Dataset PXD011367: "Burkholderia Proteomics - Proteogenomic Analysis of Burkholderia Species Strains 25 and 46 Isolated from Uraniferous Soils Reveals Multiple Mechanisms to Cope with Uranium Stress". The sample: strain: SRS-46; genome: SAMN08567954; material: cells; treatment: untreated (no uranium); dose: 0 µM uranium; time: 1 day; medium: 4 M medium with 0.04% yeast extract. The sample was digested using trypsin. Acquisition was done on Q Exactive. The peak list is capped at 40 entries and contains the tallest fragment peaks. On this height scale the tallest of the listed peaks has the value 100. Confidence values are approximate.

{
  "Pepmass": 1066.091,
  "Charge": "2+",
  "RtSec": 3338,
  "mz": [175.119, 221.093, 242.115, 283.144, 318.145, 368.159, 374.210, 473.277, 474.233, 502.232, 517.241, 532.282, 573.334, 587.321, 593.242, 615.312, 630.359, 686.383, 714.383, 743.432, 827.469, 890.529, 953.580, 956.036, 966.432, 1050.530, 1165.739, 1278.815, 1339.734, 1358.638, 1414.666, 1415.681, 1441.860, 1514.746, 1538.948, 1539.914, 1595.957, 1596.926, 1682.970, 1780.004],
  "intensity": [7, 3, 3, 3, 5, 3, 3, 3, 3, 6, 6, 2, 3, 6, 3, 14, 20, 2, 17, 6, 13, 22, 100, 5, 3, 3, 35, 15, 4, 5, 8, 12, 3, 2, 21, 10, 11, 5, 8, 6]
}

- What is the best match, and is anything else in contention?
  YGMPSGPYLVLPLLGPSTLR - 99%

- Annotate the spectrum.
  {"175.119": "y_1+", "573.334": "y_5+", "630.359": "y_6+", "743.432": "y_7+", "953.580": "y_9+", "1165.739": "y_11+", "1278.815": "y_12+", "1441.860": "y_13+", "1538.948": "y_14+", "1595.957": "y_15+", "1682.970": "y_16+", "1780.004": "y_17+", "890.529": "y_17++", "956.036": "y_18++", "221.093": "b_2+", "593.242": "b_6+", "966.432": "b_9+", "242.115": "PSG internal", "318.145": "GPY internal", "374.210": "PYL internal", "473.277": "PYLV internal", "502.232": "PSGPY internal", "615.312": "PSGPYL internal"}